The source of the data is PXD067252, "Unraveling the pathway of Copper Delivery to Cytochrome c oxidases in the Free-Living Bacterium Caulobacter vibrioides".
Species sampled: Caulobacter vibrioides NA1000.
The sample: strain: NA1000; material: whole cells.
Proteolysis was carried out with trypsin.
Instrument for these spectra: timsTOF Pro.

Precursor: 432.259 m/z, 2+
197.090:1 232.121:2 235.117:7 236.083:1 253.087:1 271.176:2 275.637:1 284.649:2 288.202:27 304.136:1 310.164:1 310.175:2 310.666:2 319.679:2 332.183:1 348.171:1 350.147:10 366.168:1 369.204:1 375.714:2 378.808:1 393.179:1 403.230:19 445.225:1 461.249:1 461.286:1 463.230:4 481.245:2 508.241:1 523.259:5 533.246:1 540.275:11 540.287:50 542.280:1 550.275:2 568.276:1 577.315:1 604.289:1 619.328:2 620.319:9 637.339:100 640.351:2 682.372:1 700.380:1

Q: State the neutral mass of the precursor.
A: The neutral mass is 862.503 Da, from (m/z − 1.00728) × 2.

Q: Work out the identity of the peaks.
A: y2 +LR = 288.202 | y3 +D = 403.230 | y4 +H = 540.287 | y5 +P = 637.339 | y6^2 +L = 375.714 | b4 = 461.286 | y2-NH3 = 271.176 | y4-NH3 = 523.259 | y5-H2O = 619.328 | y5-NH3 = 620.319 | int PH = 235.117 | int PHD = 350.147 | int LPHD = 463.230

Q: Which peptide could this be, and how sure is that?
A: LLPHDLR, 99%